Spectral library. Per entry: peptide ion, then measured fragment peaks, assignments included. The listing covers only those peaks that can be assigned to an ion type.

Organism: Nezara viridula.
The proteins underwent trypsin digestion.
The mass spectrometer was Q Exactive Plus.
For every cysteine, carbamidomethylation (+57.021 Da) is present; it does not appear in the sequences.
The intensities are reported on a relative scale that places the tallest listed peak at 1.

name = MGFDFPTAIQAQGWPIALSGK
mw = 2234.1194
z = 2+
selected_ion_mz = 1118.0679
204.134,0.063 "y2+"
270.144,0.062 "int PTA"
291.166,0.184 "y3+"
320.122,0.059 "int GFD"
404.248,0.204 "y4+"
451.163,0.256 "b4+"
475.291,0.301 "y5+"
511.286,0.077 "int PTAIQ"
570.239,0.184 "a5+"
598.232,0.164 "b5+"
685.422,1.000 "y7+"
819.451,0.199 "y16++"
849.367,0.055 "b8-H2O+"
871.508,0.076 "y8+"
928.530,0.305 "y9+"
1056.581,0.058 "y10+"
1127.616,0.312 "y11+"
1238.660,0.215 "y12-NH3+"
1255.677,0.397 "y12+"
1368.758,0.286 "y13+"
1439.799,0.082 "y14+"
1637.891,0.514 "y16+"
1638.908,0.616 "y16+ isotope"
How sure: very strong, 99%

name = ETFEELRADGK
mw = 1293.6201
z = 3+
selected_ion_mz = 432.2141
102.055,0.100 "a1+"
120.081,1.000 "Imm-F"
129.102,0.197 "y1-H2O+"
130.086,0.072 "y1-NH3+"
147.112,0.118 "y1+"
186.123,0.071 "y2-H2O+"
187.107,0.029 "y2-NH3+"
203.102,0.056 "a2+"
204.134,0.425 "y2+"
213.086,0.094 "b2-H2O+"
221.128,0.068 "int TF-CO"
231.095,0.037 "b2+"
249.123,0.167 "int TF"
277.118,0.104 "int FE"
330.194,0.105 "y6++"
355.517,0.065 "y9+++"
385.710,0.070 "y7-H2O++"
394.715,0.193 "y7++"
450.232,0.235 "y8-H2O++"
456.255,0.059 "int LRAD"
459.237,0.388 "y8++"
532.771,0.309 "y9++"
659.378,0.052 "y6+"
788.424,0.093 "y7+"
917.468,0.046 "y8+"
How sure: very strong, 99%

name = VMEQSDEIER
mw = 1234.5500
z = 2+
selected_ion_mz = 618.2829
86.097,0.369 "Imm-L/I"
101.071,0.149 "Imm-Q"
104.053,0.159 "Imm-M"
175.118,0.244 "y1+"
203.121,1.000 "a2+"
216.098,0.188 "int QS"
231.116,0.395 "b2+"
233.095,0.061 "int ME-CO"
261.090,0.078 "int ME"
304.160,0.062 "y2+"
360.158,0.050 "b3+"
417.246,0.062 "y3+"
429.699,0.051 "y7-H2O++"
546.286,0.162 "y4+"
661.312,0.157 "y5+"
748.346,0.592 "y6+"
858.389,0.059 "y7-H2O+"
859.379,0.171 "y7-NH3+"
876.405,0.463 "y7+"
987.435,0.171 "y8-H2O+"
1005.448,0.990 "y8+"
1136.477,0.081 "y9+"
How sure: very strong, 99%